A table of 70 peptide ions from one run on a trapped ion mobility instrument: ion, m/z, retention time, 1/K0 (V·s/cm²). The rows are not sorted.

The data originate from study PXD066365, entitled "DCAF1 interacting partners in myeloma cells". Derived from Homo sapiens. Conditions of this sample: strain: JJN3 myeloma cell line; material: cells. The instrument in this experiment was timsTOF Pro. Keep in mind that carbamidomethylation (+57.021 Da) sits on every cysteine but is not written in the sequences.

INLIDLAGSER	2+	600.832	83.7	0.881
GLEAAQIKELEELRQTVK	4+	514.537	82.6	0.781
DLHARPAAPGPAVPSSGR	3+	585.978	42.8	0.825
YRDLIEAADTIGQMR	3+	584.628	85.1	0.867
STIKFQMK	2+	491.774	41.0	0.830
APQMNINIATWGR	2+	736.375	87.3	0.971
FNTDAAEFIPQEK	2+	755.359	77.3	0.979
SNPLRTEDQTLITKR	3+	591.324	47.2	0.812
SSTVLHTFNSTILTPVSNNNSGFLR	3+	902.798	94.0	0.988
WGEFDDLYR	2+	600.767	85.6	0.899
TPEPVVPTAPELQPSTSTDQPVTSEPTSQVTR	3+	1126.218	84.0	1.092
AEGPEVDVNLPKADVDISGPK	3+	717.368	80.5	0.884
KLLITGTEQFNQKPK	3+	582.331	49.9	0.864
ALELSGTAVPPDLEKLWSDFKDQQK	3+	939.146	104.7	1.110
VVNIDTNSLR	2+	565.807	55.3	0.873
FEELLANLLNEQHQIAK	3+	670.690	97.3	0.894
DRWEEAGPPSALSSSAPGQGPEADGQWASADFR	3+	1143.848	89.6	1.074
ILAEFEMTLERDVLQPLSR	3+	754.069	109.8	0.909
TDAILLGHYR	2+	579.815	54.4	0.919
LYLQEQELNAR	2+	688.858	62.1	0.950
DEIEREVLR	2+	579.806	34.0	0.865
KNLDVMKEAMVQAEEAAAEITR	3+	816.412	103.8	0.942
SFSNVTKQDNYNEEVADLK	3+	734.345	64.6	0.860
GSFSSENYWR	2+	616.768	60.4	0.883
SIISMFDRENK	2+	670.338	70.3	0.952
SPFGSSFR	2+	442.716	49.9	0.772
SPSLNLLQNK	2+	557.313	62.4	0.865
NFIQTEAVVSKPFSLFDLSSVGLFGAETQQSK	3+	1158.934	113.1	1.148
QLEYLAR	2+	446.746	47.8	0.785
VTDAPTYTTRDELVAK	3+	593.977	51.7	0.803
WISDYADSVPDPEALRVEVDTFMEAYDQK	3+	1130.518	112.9	1.143
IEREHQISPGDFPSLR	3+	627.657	62.3	0.839
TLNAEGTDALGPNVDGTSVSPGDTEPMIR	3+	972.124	87.2	1.022
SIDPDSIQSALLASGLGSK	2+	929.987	100.0	1.115
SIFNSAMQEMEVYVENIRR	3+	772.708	110.0	0.992
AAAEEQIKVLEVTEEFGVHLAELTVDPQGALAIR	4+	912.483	116.5	1.076
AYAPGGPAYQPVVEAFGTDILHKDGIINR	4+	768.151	99.7	0.971
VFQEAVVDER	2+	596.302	51.9	0.896
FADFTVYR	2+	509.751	70.1	0.823
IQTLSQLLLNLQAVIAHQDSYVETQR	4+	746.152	115.5	0.947
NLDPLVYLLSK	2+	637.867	106.1	0.915
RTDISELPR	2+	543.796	41.4	0.845
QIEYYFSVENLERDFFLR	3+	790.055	111.5	0.980
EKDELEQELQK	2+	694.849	45.0	0.941
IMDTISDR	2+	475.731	45.9	0.806
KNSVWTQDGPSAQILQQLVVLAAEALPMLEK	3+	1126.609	119.0	1.096
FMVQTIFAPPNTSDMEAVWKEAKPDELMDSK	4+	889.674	106.1	1.008
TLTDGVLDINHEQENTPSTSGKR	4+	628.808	59.8	0.897
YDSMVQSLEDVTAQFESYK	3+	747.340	109.9	0.929
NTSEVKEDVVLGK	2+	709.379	44.0	0.985
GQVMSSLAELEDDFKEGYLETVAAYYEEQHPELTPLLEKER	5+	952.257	113.9	1.070
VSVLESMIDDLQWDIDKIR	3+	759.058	116.6	0.976
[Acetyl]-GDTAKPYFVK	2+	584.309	54.3	0.945
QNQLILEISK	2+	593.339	70.5	0.899
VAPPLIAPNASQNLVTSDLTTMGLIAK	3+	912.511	109.7	1.104
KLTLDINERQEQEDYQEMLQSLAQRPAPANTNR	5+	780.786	93.3	0.951
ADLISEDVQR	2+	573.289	52.8	0.880
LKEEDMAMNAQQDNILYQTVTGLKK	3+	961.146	90.0	1.111
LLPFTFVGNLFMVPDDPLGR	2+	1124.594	118.8	1.247
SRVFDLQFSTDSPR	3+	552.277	73.9	0.789
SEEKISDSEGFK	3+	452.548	38.1	0.761
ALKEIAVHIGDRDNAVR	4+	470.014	50.5	0.793
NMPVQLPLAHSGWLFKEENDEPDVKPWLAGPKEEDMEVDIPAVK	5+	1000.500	103.6	1.132
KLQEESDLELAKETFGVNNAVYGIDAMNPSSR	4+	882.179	96.3	1.071
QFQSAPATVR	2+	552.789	39.7	0.842
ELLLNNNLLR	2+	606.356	84.8	0.896
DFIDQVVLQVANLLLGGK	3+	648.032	119.7	0.899
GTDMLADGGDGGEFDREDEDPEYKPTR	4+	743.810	65.9	0.929
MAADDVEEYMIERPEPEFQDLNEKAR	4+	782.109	90.2	0.971
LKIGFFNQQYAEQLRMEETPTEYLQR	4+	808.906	96.1	0.864